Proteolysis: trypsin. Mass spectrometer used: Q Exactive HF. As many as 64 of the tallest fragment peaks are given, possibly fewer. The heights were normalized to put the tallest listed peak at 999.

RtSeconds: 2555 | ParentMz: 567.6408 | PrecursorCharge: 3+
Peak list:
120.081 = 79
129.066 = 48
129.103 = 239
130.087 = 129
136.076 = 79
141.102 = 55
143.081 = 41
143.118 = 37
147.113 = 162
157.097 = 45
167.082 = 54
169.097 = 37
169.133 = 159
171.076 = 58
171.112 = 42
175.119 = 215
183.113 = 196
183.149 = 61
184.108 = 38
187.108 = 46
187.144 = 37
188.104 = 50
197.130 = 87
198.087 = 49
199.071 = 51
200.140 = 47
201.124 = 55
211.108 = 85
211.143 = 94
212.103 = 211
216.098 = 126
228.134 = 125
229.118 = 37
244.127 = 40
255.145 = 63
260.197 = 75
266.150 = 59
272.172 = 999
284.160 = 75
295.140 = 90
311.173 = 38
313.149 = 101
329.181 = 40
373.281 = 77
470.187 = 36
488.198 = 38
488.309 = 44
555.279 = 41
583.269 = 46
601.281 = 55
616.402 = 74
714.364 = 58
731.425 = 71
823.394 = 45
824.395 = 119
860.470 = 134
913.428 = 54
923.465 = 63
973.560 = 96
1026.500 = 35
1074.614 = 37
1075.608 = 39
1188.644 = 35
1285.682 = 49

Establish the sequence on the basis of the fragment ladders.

For the precursor at m/z 567.6408 in charge state 3+, the neutral mass is 1699.901 Da.

y series | from C-terminus | start H2O + H+ (19.018):
y1 147.113: +128.095 = K
y2 260.197: +113.084 = L/I
y3 373.281: +113.084 = L/I
y4 488.309: +115.028 = D
y5 616.402: +128.093 = K
y6 731.425: +115.023 = D
y7 860.470: +129.045 = E
y8 973.560: +113.090 = L/I
y9 1074.614: +101.054 = T
y10 1188.644: +114.030 = N
Remainder from the last y ion to MH+: 512.26 = residues left unassigned

b ions: N-terminus first, starting mass one proton (1.007):
b2 228.134: +227.127 = maybe A + R, or L/I + N, or Q + V; order not shown
b3 329.181: +101.047 = T

b 329.181 plus y 1188.644 differs from the neutral mass plus two protons by 184.09 = maybe P + S; order not shown

From these steps alone: [227.127 Da]T[184.09 Da]NTLEDKDLLK. I and L are not distinguished.

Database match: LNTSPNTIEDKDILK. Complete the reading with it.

LN accounts for the 227.127 gap (calc. 227.127).
SP accounts for the 184.09 gap (calc. 184.085).
Peptide mass: 1699.899 Da (calculated).

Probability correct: 0.99
Peaks accounted for: 129.103 -> y1-H2O | 147.113 -> y1 | 860.470 -> y7 | 130.087 -> y1-NH3 | 228.134 -> b2 | 313.149 -> int. PNT | 973.560 -> y8 | 295.140 -> int. PNT-H2O | 211.108 -> b2-NH3 | 373.281 -> y3 | 260.197 -> y2 | 616.402 -> y5 | 731.425 -> y6 | 200.140 -> a2 | 488.309 -> y4 | 555.279 -> int. PNTIE | 329.181 -> b3 | 1075.608 -> y9 13C | 311.173 -> b3-H2O | 488.198 -> int. EDKD | 187.144 -> y3^2 | 1074.614 -> y9 | 1188.644 -> y10